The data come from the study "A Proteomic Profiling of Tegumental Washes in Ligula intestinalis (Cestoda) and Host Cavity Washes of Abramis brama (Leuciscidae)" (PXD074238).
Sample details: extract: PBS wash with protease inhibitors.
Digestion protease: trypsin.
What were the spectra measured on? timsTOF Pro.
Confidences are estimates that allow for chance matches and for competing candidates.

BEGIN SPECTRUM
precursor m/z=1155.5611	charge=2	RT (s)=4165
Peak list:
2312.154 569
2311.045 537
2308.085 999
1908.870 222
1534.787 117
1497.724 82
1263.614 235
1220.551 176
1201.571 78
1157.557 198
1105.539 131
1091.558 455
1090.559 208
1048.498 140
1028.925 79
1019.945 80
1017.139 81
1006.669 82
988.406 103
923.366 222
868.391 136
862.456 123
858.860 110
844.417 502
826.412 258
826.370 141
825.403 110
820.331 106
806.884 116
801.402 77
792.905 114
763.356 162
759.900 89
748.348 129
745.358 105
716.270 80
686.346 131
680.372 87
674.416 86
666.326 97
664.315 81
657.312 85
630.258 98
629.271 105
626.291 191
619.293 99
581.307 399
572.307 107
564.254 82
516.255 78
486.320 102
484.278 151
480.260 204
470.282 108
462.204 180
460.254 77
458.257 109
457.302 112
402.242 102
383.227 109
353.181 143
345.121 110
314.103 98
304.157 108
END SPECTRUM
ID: SLSLTC(cam)TVWGDPSPEVTWFK - 90%
Mods: carbamidomethylation on C6 | Calculated mass: 2309.1038 Da | Mass error: +1.7 ppm | Observed mass: 2309.108 Da | Stretches of unproven order: S1-T7, V8-W9, P12-E15, W18-K20
Annotation:
844.417: b8-18
581.307: y4
1090.559: y9
480.260: y3
1220.551: b11
763.356: b7
484.278: b5-18
1048.498: b9
1105.539: b10
383.227: b4-18
745.358: b7-18
680.372: y5